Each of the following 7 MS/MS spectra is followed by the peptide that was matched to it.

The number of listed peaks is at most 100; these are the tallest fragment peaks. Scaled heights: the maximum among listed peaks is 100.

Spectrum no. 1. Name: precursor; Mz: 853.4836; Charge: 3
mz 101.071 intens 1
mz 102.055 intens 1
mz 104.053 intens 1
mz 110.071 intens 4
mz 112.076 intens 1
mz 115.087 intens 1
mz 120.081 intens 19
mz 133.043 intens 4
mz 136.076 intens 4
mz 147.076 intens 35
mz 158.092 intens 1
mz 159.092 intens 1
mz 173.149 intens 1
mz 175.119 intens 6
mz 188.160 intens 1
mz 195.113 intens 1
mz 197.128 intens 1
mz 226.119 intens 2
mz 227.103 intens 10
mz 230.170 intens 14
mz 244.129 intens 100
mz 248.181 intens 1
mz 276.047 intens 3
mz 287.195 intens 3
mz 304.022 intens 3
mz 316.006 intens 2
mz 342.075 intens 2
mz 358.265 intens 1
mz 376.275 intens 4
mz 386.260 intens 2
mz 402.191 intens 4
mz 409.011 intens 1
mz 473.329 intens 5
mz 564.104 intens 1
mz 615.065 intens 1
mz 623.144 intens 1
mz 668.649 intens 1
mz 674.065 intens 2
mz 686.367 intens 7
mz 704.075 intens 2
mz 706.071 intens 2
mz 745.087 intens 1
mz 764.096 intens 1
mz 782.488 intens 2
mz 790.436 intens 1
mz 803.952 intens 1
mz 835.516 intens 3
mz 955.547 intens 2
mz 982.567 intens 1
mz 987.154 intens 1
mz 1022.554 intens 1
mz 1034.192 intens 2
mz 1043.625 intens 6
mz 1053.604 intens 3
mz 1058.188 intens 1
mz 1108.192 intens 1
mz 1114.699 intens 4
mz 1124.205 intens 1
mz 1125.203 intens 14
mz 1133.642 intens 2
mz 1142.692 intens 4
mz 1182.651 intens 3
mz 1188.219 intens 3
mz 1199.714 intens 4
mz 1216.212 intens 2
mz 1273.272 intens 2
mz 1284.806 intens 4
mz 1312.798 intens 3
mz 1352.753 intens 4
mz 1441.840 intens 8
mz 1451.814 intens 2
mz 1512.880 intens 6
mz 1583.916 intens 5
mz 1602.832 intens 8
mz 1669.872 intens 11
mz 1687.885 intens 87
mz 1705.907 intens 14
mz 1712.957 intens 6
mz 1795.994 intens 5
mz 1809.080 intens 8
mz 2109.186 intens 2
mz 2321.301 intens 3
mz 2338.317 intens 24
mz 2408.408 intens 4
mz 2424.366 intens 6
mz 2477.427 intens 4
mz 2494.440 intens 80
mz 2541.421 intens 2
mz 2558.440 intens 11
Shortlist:
#1 [TMT6plex]-GVNADK[TMT6plex]VGIEAAEM[Oxidation]LLANLR - probable, 90%
Monoisotopic mass: 2557.4304 Da
Protein match: RNA 3'-terminal phosphate cyclase (RTCA, O00442)
Assignments: 175.12 y1; 287.20 b1; 386.26 b2; 686.37 b5; 1043.63 b6; 1142.69 b7; 1199.71 b8; 1312.80 b9; 1441.84 b10; 1512.88 b11; 1583.92 b12; 1712.96 b13; 158.09 y1-17; 782.49 y7-64; 982.57 y9-64; 1053.60 y10-64; 1182.65 y11-64; 1352.75 y13-64; 1451.81 y14-64; 1809.08 y15-64; 2109.19 y18-64; 1795.99 b14-64; 358.27 a2; 1114.70 a7; 1284.81 a9; 2558.44 precursor; 102.06 immonium E; 104.05 immonium M; 230.17 intact tag

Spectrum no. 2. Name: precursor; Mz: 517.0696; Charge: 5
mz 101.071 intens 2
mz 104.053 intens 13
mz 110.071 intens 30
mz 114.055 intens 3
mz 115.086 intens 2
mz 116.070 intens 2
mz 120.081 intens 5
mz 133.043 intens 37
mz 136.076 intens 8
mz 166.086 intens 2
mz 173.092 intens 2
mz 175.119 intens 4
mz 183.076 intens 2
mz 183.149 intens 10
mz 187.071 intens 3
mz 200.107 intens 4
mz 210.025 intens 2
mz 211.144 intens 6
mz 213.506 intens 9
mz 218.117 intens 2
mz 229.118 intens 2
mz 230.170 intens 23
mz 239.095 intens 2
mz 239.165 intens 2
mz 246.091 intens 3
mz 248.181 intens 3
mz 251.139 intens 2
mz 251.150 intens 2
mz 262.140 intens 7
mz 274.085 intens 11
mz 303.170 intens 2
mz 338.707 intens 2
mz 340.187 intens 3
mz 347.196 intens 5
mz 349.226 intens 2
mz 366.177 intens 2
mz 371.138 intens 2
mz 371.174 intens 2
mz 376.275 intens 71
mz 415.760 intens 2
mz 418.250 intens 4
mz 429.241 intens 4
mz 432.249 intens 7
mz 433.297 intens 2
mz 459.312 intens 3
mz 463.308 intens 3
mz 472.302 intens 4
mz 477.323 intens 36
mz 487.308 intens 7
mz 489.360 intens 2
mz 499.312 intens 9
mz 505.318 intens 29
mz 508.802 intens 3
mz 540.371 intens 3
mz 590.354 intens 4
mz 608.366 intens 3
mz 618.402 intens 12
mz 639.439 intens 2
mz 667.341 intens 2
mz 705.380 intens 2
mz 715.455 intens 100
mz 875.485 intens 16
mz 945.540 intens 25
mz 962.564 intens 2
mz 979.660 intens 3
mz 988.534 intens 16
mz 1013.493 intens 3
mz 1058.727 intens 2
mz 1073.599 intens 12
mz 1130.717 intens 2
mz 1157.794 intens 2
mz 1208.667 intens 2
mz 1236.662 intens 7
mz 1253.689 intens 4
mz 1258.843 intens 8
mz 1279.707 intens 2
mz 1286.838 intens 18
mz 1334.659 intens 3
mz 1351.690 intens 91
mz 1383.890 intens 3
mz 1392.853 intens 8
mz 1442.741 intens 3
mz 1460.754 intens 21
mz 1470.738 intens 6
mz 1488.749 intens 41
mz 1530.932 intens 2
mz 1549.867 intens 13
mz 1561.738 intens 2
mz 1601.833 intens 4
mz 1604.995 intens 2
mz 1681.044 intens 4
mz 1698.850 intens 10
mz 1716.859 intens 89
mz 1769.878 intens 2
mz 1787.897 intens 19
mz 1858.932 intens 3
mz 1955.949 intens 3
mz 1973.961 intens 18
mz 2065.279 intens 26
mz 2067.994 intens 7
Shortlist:
#1 [TMT6plex]-NK[TMT6plex]EDQYDHLDAADMTK[TMT6plex] - confident, 99%
Monoisotopic mass: 2580.3099 Da
Protein match: Heat shock 70 kDa protein 4 (HSPA4, P34932)
Assignments: 376.28 y1; 477.32 y2; 239.17 y2^2; 608.37 y3; 415.76 b3^2; 945.54 b4; 1073.60 b5; 1236.66 b6; 1351.69 b7; 1488.75 b8; 1601.83 b9; 1716.86 b10; 1787.90 b11; 1858.93 b12; 1973.96 b13; 459.31 y2-18; 590.35 y3-18; 705.38 y4-18; 1334.66 b7-17; 667.34 b7-18^2; 1470.74 b8-18; 1698.85 b10-18; 1769.88 b11-18; 1955.95 b13-18; 1208.67 a6; 1460.75 a8; 187.07 internal-DA; 229.12 internal-LD; 251.15 internal-HL; 366.18 internal-DHL; 487.31 internal-K[TMT6plex]E; 101.07 immonium Q; 104.05 immonium M; 110.07 immonium H; 136.08 immonium Y; 230.17 intact tag

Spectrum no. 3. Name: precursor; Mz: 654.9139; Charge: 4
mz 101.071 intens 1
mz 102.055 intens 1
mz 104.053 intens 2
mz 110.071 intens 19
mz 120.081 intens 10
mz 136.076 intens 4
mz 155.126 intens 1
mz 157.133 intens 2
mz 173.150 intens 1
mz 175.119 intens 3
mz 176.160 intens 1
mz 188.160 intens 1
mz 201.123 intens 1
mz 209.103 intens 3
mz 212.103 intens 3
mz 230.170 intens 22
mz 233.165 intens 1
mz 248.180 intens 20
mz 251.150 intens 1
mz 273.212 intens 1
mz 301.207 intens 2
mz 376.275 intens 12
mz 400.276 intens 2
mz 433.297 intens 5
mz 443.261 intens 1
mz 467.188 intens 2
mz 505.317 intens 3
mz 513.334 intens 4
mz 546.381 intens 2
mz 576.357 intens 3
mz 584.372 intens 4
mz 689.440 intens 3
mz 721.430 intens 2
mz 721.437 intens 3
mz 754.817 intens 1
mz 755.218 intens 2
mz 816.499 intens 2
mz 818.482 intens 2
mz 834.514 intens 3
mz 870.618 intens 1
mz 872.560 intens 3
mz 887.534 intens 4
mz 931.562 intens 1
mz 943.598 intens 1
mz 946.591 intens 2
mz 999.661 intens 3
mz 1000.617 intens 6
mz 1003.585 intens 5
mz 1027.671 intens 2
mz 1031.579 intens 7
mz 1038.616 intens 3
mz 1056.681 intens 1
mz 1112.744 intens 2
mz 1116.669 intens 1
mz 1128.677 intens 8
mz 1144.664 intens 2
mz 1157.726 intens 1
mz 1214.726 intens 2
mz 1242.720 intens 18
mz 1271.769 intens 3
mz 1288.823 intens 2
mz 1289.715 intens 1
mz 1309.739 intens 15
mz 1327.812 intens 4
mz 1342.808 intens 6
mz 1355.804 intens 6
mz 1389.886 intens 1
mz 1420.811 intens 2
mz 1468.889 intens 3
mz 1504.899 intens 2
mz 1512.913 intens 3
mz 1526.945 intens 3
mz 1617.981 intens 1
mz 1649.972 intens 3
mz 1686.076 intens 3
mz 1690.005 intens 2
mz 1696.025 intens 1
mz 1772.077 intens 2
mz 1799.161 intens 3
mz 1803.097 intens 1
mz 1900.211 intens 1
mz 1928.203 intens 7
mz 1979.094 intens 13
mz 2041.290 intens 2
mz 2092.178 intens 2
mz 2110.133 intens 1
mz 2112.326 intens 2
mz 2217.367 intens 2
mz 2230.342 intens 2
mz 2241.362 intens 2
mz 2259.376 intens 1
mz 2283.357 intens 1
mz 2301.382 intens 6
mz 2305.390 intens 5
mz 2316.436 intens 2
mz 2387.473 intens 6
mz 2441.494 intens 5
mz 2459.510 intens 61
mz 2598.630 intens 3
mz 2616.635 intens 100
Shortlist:
#1 [TMT6plex]-AVLK[TMT6plex]ELSEK[TMT6plex]LELAEK[TMT6plex] - probable, 90%
Monoisotopic mass: 2615.6285 Da
Protein match: Optineurin (OPTN, Q96CV9)
Assignments: 376.28 y1; 505.32 y2; 576.36 y3; 689.44 y4; 818.48 y5; 931.56 y6; 1288.82 y7; 1504.90 y9; 1617.98 y10; 2217.37 y13; 2316.44 y14; 301.21 b1; 400.28 b2; 870.62 b4; 999.66 b5; 1112.74 b6; 1686.08 b9; 1799.16 b10; 1928.20 b11; 2041.29 b12; 2112.33 b13; 2241.36 b14; 273.21 a1; 1900.21 a11; 2616.64 precursor; 102.06 immonium E; 230.17 intact tag

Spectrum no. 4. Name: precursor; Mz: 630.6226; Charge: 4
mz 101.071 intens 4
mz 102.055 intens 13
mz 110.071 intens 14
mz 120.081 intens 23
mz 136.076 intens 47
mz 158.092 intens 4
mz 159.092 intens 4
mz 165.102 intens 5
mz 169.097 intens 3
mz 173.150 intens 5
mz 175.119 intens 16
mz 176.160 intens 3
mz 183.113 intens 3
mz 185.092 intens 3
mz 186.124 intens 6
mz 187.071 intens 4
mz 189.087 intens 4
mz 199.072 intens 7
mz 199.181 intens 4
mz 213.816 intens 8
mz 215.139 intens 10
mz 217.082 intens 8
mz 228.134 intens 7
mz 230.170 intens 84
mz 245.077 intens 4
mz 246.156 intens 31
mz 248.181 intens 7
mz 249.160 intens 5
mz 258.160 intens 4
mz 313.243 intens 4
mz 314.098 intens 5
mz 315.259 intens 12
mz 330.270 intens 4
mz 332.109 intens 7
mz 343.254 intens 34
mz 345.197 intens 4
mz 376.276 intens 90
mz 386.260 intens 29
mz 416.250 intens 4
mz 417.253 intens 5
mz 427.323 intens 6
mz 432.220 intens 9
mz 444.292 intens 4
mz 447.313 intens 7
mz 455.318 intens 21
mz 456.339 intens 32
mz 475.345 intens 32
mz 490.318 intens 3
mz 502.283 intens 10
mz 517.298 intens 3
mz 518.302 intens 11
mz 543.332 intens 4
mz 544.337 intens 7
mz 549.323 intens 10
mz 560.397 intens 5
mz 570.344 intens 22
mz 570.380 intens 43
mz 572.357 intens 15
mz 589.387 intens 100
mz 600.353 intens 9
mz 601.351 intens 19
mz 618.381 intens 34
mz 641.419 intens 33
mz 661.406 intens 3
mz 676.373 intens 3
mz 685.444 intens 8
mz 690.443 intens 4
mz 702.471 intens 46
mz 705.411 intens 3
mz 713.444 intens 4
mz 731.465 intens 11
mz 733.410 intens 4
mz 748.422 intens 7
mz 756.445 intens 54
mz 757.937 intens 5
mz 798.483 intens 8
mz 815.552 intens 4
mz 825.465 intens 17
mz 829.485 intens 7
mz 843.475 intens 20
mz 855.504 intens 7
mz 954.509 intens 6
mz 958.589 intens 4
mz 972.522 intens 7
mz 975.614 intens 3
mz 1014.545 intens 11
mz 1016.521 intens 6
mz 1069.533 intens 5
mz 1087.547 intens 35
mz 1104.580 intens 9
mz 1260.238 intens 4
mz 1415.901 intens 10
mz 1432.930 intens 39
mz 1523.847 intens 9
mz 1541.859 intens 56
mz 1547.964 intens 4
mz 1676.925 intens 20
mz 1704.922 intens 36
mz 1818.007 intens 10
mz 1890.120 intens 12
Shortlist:
#1 [TMT6plex]-IINADSEDPK[TMT6plex]YIINVK[TMT6plex] - confident, 99%
Monoisotopic mass: 2518.4615 Da
Protein match: 26S proteasome regulatory subunit 7 (PSMC2, P35998)
Assignments: 376.28 y1; 475.35 y2; 589.39 y3; 702.47 y4; 815.55 y5; 1432.93 y8; 1547.96 y9; 343.25 b1; 456.34 b2; 570.38 b3; 641.42 b4; 756.45 b5; 843.48 b6; 972.52 b7; 1087.55 b8; 1541.86 b10; 1704.92 b11; 1818.01 b12; 572.36 y3-17; 685.44 y4-17; 1415.90 y8-17; 825.47 b6-18; 954.51 b7-18; 1069.53 b8-18; 1523.85 b10-18; 315.26 a1; 1676.93 a11; 1260.24 precursor^2; 187.07 internal-AD; 189.09 internal-SE-28; 199.07 internal-SE-18; 217.08 internal-SE; 228.13 internal-IN; 245.08 internal-ED; 314.10 internal-DSE-18; 332.11 internal-DSE; 427.32 internal-PK[TMT6plex]-28; 455.32 internal-PK[TMT6plex]; 570.34 internal-DPK[TMT6plex]; 618.38 internal-PK[TMT6plex]Y; 731.47 internal-PK[TMT6plex]YI; 733.41 internal-DPK[TMT6plex]Y; 958.59 internal-PK[TMT6plex]YIIN; 102.06 immonium E; 136.08 immonium Y; 230.17 intact tag

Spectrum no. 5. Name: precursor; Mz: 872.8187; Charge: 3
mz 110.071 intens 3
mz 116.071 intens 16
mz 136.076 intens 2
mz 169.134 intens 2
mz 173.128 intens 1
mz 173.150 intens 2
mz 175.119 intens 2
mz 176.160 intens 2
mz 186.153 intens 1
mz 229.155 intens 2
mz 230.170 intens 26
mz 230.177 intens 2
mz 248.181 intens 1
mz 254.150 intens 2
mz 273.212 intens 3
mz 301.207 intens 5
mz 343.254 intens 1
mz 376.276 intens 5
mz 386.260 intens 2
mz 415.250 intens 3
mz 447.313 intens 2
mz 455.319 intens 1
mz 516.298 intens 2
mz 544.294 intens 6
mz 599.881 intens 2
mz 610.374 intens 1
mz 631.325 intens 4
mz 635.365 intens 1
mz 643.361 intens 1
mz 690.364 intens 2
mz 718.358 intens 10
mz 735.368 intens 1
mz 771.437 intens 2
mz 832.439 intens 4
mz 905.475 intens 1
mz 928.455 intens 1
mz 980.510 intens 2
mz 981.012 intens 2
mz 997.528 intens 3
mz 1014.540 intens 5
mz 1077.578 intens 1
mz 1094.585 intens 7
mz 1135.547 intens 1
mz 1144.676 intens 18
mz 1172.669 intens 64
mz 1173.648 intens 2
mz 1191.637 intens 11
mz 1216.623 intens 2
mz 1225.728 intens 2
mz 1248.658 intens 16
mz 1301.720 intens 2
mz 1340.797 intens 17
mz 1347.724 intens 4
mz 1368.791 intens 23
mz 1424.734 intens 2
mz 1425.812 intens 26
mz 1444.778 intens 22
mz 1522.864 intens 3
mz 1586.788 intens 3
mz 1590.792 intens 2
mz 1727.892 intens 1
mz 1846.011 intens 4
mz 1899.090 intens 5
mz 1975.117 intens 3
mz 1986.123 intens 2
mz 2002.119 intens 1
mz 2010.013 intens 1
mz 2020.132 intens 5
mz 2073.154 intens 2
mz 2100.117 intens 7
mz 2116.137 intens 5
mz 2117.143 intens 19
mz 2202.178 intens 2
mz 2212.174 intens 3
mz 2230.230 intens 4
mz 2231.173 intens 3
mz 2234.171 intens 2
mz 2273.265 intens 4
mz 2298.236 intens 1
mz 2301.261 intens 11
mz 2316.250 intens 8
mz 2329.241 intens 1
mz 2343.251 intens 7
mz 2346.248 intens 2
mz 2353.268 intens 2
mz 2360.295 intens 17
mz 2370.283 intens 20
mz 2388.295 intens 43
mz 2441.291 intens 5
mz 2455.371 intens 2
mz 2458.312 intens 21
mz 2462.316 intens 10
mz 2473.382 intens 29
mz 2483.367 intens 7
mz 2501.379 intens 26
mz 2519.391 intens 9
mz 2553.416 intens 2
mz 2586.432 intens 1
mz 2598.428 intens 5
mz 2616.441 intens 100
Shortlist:
#1 [TMT6plex]-ANESSPK[TMT6plex]PVGPPPERDIASLP - confident, 99%
Monoisotopic mass: 2615.4325 Da
Protein match: Allograft inflammatory factor 1-like (AIF1L, Q9BQI0)
Assignments: 116.07 y1; 229.16 y2; 771.44 y7; 997.53 y9; 1094.59 y10; 1191.64 y11; 1248.66 y12; 1347.72 y13; 1444.78 y14; 1899.09 y16; 1986.12 y17; 2073.15 y18; 2316.25 y20; 301.21 b1; 415.25 b2; 544.29 b3; 631.33 b4; 718.36 b5; 1172.67 b7; 635.37 b8^2; 1368.79 b9; 1425.81 b10; 1522.86 b11; 1846.01 b14; 2002.12 b15; 2117.14 b16; 2230.23 b17; 2301.26 b18; 2388.30 b19; 2501.38 b20; 980.51 y9-17; 2298.24 y20-18; 2100.12 b16-17; 2370.28 b19-18; 2483.37 b20-18; 273.21 a1; 516.30 a3; 690.36 a5; 1144.68 a7; 1340.80 a9; 2273.27 a18; 2360.30 a19; 2473.38 a20; 2616.44 precursor; 254.15 internal-PVG; 455.32 internal-PK[TMT6plex]; 230.17 intact tag

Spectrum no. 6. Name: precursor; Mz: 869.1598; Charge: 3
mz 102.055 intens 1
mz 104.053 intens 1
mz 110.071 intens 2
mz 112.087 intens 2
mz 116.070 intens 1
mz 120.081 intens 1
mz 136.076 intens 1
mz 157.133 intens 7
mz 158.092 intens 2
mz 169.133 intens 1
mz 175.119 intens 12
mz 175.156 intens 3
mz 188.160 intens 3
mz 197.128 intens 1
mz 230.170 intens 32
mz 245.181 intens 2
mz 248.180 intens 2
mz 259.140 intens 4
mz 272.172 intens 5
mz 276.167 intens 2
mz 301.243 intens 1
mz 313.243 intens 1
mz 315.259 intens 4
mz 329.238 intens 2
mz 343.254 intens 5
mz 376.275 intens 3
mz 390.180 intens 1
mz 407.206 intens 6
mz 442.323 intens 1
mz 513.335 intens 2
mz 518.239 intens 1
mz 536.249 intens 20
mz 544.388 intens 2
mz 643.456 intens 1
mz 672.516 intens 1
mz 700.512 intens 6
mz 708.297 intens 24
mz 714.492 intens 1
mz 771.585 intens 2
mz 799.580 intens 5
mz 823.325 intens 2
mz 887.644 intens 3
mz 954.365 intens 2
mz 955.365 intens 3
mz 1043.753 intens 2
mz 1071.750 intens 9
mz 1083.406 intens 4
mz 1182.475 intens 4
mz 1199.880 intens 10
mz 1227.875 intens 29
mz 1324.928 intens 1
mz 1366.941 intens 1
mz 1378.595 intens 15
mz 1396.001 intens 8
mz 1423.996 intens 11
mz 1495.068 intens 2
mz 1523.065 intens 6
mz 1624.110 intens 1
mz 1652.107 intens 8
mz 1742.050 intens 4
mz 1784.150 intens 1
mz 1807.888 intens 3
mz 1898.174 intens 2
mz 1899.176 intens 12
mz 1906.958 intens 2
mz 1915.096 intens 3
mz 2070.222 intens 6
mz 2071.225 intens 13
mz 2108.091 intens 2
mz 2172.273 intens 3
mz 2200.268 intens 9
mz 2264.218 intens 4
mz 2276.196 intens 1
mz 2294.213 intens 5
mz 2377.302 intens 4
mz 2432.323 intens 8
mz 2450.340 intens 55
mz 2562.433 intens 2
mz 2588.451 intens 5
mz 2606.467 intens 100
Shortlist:
#1 [TMT6plex]-IK[TMT6plex]VAK[TMT6plex]PVVEMDGDEMTR - confident, 99%
Monoisotopic mass: 2604.4588 Da
Protein match: Isocitrate dehydrogenase [NADP], mitochondrial (IDH2, P48735)
Assignments: 175.12 y1; 276.17 y2; 407.21 y3; 536.25 y4; 708.30 y6; 823.33 y7; 954.37 y8; 1083.41 y9; 1182.48 y10; 1378.60 y12; 343.25 b1; 700.51 b2; 799.58 b3; 1227.88 b5; 1324.93 b6; 1424.00 b7; 1523.07 b8; 1652.11 b9; 1898.17 b11; 2070.22 b13; 158.09 y1-17; 259.14 y2-17; 390.18 y3-17; 518.24 y4-18; 315.26 a1; 672.52 a2; 771.59 a3; 1199.88 a5; 1396.00 a7; 1495.07 a8; 1624.11 a9; 102.06 immonium E; 104.05 immonium M; 112.09 immonium R-17; 230.17 intact tag; 2071.23 b13 M+1

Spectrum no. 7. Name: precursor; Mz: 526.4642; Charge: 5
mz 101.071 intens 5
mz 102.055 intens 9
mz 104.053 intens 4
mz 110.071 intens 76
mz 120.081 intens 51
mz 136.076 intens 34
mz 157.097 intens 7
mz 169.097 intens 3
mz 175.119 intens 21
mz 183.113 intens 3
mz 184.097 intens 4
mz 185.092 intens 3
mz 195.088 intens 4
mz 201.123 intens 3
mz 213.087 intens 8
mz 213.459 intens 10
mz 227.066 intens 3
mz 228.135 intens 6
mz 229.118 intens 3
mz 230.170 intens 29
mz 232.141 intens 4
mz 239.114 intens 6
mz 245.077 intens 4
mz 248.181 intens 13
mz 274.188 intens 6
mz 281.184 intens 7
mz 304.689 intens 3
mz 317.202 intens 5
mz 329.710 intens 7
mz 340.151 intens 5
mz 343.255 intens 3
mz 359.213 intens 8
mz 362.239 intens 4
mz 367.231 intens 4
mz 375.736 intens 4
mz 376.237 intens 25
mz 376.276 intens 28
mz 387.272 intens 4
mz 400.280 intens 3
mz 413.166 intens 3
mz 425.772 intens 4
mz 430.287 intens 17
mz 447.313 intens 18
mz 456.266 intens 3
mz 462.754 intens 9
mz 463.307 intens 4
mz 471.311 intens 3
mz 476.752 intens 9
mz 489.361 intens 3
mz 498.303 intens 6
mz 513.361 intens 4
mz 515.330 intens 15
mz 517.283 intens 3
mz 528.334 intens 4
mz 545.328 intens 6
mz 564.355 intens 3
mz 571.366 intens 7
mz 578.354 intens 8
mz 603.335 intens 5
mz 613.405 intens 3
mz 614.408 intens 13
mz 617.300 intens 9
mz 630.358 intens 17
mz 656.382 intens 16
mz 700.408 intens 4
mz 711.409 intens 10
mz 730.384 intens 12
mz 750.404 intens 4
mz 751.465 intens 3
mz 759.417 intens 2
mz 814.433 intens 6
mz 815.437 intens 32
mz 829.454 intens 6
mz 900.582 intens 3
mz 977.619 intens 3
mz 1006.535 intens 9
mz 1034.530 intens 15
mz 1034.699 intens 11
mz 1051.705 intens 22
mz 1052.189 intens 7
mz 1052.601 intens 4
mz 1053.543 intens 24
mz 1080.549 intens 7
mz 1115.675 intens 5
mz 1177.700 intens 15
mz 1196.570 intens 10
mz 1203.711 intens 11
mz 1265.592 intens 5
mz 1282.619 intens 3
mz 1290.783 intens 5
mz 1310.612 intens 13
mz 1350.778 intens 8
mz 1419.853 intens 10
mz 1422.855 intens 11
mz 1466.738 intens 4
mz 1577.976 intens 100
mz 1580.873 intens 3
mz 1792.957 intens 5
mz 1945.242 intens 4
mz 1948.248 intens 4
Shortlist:
#1 [TMT6plex]-FPAEDEFPDLSAHNNHMAK[TMT6plex] - probable, 90%
Monoisotopic mass: 2627.2844 Da
Protein match: Creatine kinase B-type (CKB, P12277)
Assignments: 376.28 y1; 447.31 y2; 578.35 y3; 829.45 y5; 1080.55 y7; 1466.74 y11; 545.33 b3; 430.29 y2-17; 413.17 internal-PAED; 102.06 immonium E; 104.05 immonium M; 110.07 immonium H; 120.08 immonium F; 230.17 intact tag

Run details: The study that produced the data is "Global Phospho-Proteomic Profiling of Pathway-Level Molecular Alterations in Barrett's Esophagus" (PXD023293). Source organism: Homo sapiens. Proteolysis was carried out with trypsin. Instrument for these spectra: Q Exactive HF-X. Fragment peaks have been charge-reduced to 1+ wherever their charge could be determined.